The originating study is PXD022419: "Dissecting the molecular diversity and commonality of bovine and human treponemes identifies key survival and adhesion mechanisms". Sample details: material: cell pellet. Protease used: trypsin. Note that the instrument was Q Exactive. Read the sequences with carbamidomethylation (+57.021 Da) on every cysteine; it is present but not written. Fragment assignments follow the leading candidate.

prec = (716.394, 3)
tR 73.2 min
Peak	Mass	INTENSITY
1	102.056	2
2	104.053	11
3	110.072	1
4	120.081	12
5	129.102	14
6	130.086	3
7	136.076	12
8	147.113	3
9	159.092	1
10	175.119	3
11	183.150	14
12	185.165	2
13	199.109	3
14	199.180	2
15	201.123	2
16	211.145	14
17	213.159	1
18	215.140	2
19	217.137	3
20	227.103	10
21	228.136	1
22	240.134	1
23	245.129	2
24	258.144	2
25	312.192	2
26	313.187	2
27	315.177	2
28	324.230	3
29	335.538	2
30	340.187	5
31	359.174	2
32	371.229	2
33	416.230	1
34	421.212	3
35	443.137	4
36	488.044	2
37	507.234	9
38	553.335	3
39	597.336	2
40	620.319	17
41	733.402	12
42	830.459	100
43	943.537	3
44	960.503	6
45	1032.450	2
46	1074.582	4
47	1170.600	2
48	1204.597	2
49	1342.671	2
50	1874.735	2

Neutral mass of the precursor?
The value is 2146.160 Da, the product of (m/z − 1.00728) and 3.

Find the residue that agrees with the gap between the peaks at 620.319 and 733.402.
The gap amounts to 113.083; the matching residue is leucine or isoleucine (L/I) at residue mass 113.084.

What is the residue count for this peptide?
The peptide is 18 residues long.

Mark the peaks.
ion	m/z
a1	102.056
immonium M	104.053
immonium Y	136.076
y1	175.119
internal IP-CO	183.150
internal PE-CO	199.109
internal TV	201.123
internal IP	211.145
internal IT	215.140
internal PE	227.103
b2-H2O	240.134
b2	258.144
internal IPL	324.230
internal PEI	340.187
internal IMN	359.174
b3	371.229
b7 2+	416.230
y4	507.234
b5-H2O	553.335
y5	620.319
y6	733.402
y7	830.459
y8	943.537
b8	960.503
y9	1074.582

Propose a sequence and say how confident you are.
EKITVYPEIMIPLIMNSR
P(correct): 0.99

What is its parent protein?
Pyruvate, phosphate dikinase (FUT82_10535, A0AAE6IU69, Treponema phagedenis), residues 689 to 706 (not unique: other genes encoding it, 1).

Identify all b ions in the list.
b2, b3, b7 and b8.